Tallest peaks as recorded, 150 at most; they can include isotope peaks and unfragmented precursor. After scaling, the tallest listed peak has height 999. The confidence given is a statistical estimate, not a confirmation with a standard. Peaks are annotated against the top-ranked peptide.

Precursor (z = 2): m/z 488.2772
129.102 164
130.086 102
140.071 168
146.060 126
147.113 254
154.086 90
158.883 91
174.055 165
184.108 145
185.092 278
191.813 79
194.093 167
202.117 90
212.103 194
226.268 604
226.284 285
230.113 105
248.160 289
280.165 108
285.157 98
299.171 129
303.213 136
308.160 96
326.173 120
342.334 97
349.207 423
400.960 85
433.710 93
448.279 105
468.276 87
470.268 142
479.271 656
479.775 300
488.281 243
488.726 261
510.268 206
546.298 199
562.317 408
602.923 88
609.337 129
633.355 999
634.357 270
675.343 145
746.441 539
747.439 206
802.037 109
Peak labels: 633.355 y_6, 479.271 precursor-H2O 2+, 746.441 y_7, 349.207 y_3, 562.317 y_5, 479.775 precursor-H2O 2+ isotope, 248.160 y_2, 634.357 y_6 isotope, 147.113 y_1, 510.268 b_5-H2O, 747.439 y_7 isotope, 212.103 b_2-H2O, 129.102 y_1-H2O, 299.171 internal-IAN, 609.337 b_6-H2O, 326.173 b_3-NH3, 230.113 b_2, 448.279 y_4, 130.086 y_1-NH3, 285.157 internal-ANV, 202.117 a_2
Proposed sequence: QTIANVTTK
Estimated probability: 0.99
Other contenders: none found
Modified residues: none; Backbone bonds with an ion: 7 of 8; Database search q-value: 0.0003; Protein's organism: Chlamydomonas reinhardtii; Order taken from the database: Q1-T2

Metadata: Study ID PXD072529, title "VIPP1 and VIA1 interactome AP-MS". Species in the dataset: Synechocystis sp. PCC 6803 and Chlamydomonas reinhardtii. Proteins were subjected to digestion with trypsin. Tandem mass spectra were obtained by HCD.